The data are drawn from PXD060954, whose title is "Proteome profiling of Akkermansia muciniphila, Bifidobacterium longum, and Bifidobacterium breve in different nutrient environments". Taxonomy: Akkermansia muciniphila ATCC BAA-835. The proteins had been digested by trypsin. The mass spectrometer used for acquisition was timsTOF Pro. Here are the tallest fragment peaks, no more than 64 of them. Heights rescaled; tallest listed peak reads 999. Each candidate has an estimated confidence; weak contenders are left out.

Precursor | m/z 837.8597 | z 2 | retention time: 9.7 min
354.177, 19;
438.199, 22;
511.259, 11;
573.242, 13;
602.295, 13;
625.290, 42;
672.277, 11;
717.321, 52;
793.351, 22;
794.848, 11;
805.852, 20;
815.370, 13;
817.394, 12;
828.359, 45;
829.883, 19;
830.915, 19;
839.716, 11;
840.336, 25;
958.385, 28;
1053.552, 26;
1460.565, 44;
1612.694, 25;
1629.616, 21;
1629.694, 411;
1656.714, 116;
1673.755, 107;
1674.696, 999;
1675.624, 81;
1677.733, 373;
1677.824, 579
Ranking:
  TIHSYDPC[+57.0215]QSC[+57.0215]AVH (tentative)
Neutral mass: 1673.705 Da
Interpreted peaks: 1674.696 -> parent; 717.321 -> b6; 1460.565 -> y12; 958.385 -> y8; 602.295 -> b5; 573.242 -> y5